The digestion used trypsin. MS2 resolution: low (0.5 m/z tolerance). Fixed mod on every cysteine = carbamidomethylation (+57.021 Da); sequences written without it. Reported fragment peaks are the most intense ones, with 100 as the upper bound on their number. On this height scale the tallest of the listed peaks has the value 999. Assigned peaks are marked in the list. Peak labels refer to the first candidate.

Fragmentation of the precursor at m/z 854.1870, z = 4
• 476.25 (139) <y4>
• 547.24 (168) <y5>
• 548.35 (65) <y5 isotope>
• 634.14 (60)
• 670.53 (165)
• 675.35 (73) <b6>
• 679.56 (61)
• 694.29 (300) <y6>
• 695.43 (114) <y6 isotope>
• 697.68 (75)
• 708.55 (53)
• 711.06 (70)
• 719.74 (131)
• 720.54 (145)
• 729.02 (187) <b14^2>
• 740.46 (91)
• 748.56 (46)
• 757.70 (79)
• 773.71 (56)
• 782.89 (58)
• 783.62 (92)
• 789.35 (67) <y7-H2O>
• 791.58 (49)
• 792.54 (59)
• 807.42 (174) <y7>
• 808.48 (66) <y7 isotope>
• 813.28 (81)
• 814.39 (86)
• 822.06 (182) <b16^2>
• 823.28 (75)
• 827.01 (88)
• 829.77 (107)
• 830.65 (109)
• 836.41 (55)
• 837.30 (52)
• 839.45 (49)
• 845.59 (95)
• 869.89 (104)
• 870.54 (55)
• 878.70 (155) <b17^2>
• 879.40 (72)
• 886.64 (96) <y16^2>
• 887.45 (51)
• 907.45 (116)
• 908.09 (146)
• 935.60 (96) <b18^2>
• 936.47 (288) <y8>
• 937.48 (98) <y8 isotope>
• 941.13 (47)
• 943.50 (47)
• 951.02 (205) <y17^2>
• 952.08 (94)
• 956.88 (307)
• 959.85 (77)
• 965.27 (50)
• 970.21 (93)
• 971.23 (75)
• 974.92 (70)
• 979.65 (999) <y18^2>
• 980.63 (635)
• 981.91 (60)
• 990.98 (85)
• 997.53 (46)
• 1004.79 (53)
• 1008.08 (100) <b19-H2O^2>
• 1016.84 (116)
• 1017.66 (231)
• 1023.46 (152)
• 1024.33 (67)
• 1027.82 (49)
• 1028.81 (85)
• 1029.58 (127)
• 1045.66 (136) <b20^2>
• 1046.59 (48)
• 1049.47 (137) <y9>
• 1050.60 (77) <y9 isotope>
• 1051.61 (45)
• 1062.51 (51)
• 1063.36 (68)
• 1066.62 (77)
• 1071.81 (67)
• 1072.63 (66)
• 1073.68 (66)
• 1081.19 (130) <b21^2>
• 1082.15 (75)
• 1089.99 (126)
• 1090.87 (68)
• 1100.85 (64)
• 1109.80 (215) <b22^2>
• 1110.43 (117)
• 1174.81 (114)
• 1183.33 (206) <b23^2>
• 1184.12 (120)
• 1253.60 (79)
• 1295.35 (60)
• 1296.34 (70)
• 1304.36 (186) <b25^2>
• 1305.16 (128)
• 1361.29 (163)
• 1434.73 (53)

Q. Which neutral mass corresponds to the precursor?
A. Applying (m/z − 1.00728) × 4 yields 3412.719 Da.

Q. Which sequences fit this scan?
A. LLTSEMGKPLAESVGELNYGAGFLELFAEEAK
Reliability: 99%

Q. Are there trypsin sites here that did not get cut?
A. None.